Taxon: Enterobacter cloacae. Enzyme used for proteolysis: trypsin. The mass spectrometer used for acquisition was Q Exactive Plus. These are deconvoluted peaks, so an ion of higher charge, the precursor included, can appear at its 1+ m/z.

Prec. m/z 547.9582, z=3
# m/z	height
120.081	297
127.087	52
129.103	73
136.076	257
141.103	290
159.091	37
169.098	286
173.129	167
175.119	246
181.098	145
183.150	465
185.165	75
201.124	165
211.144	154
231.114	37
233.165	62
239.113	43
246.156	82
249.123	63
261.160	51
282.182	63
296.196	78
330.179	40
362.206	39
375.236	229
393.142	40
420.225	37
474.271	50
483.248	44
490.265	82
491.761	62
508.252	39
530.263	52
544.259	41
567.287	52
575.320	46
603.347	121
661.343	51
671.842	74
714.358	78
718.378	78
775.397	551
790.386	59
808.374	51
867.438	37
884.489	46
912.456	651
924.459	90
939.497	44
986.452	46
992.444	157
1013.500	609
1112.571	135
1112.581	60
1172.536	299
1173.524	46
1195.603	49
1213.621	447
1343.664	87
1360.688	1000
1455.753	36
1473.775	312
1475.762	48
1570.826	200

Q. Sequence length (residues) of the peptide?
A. It has 15 residues.

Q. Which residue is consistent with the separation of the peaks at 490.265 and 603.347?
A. The two peaks differ by 113.082; this matches leucine or isoleucine (L/I), residue mass 113.084.

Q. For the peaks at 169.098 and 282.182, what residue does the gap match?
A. Peak-to-peak difference 113.084; matches leucine or isoleucine (L/I), residue mass 113.084.

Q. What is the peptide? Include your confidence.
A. APIFTVTHGDIDLSR
Confidence in the match: 0.99

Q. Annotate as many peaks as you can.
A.
imm(F)	120.08
a2	141.10
b2	169.10
internal TV-CO	173.13
y1	175.12
internal PI-CO	183.15
internal TV	201.12
internal PI	211.14
internal FT-H2O	231.11
internal IF-CO	233.17
internal TH	239.11
internal FT	249.12
internal IF	261.16
b3	282.18
internal IFT	362.21
y3	375.24
y4	490.27
y5	603.35
y12-H2O++	671.84
y6	718.38
y7	775.40
y8	912.46
y9	1013.50
y10	1112.57
y11-H2O	1195.60
y11	1213.62
y12-NH3	1343.66
y12	1360.69
y13-H2O	1455.75
y13	1473.78
y14	1570.83

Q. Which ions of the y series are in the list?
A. y1, y3, y4, y5, y6, y7, y8, y9, y10, y11, y12, y13 and y14.